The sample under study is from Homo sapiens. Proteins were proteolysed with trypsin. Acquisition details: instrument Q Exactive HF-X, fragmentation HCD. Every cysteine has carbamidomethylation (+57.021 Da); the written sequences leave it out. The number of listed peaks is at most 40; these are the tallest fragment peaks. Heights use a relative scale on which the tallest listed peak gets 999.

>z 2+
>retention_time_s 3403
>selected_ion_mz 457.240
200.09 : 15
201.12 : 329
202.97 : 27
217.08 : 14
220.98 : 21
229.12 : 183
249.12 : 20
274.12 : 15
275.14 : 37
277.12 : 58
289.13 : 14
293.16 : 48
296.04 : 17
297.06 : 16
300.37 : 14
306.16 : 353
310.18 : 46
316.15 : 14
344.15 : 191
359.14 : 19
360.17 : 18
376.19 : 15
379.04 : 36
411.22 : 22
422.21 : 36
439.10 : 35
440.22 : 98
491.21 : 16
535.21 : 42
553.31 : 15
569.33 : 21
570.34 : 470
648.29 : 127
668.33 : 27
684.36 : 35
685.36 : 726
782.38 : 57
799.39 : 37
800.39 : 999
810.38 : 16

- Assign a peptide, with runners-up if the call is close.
  IDDIFER(+6)
Match probability: 0.98

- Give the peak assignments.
  a2 (201.12), b2 (229.12), internal FE-CO (249.12), internal FE (277.12), y2-NH3 (293.16), y2 (310.18), a3 (316.15), b3 (344.15), internal DIF (376.19), y3-NH3 (440.22), internal DDIF (491.21), y4-NH3 (553.31), y4 (570.34), y5-NH3 (668.33), y5 (685.36), y6-H2O (782.38), y6 (800.39)